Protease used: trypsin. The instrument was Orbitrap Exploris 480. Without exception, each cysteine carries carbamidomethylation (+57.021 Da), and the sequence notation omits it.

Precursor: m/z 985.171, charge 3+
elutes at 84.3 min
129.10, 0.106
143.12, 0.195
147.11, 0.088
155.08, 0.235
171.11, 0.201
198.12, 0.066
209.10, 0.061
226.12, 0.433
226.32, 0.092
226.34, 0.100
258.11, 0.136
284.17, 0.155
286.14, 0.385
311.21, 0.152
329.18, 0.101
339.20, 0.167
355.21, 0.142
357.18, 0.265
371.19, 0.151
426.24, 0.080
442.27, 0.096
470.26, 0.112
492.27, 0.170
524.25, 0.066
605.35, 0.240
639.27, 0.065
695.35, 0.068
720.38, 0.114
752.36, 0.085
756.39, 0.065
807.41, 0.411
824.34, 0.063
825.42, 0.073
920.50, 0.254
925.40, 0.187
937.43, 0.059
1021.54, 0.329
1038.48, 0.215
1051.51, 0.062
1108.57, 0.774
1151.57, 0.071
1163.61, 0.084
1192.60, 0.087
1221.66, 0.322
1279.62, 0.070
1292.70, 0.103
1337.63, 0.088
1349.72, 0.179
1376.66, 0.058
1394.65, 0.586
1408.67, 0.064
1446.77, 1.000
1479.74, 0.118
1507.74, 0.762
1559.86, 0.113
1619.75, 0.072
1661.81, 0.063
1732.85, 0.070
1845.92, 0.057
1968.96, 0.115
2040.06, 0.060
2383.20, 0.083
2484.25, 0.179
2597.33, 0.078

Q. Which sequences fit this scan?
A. VADALTNAASHLDDLPGALSTLSDLHAHK
Est. probability: 99%

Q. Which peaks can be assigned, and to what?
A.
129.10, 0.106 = y1-H2O
143.12, 0.195 = a2
147.11, 0.088 = y1
155.08, 0.235 = int. PG
171.11, 0.201 = b2
198.12, 0.066 = none
209.10, 0.061 = int. HA
226.12, 0.433 = int. PGA
226.32, 0.092 = none
226.34, 0.100 = none
258.11, 0.136 = int. ADA
284.17, 0.155 = y2
286.14, 0.385 = b3
311.21, 0.152 = none
329.18, 0.101 = a4
339.20, 0.167 = int. LPGA
355.21, 0.142 = y3
357.18, 0.265 = b4
371.19, 0.151 = int. ADAL
426.24, 0.080 = int. PGALS
442.27, 0.096 = a5
470.26, 0.112 = b5
492.27, 0.170 = y4
524.25, 0.066 = none
605.35, 0.240 = y5
639.27, 0.065 = none
695.35, 0.068 = none
720.38, 0.114 = y6
752.36, 0.085 = none
756.39, 0.065 = b8
807.41, 0.411 = y7
824.34, 0.063 = none
825.42, 0.073 = none
920.50, 0.254 = y8
925.40, 0.187 = none
937.43, 0.059 = none
1021.54, 0.329 = y9
1038.48, 0.215 = none
1051.51, 0.062 = b11
1108.57, 0.774 = y10
1151.57, 0.071 = none
1163.61, 0.084 = none
1192.60, 0.087 = none
1221.66, 0.322 = y11
1279.62, 0.070 = b13
1292.70, 0.103 = y12
1337.63, 0.088 = none
1349.72, 0.179 = y13
1376.66, 0.058 = none
1394.65, 0.586 = b14
1408.67, 0.064 = none
1446.77, 1.000 = y14
1479.74, 0.118 = a15
1507.74, 0.762 = b15
1559.86, 0.113 = y15
1619.75, 0.072 = none
1661.81, 0.063 = b17
1732.85, 0.070 = b18
1845.92, 0.057 = b19
1968.96, 0.115 = none
2040.06, 0.060 = y19
2383.20, 0.083 = y23
2484.25, 0.179 = y24
2597.33, 0.078 = y25

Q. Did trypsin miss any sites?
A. No missed sites.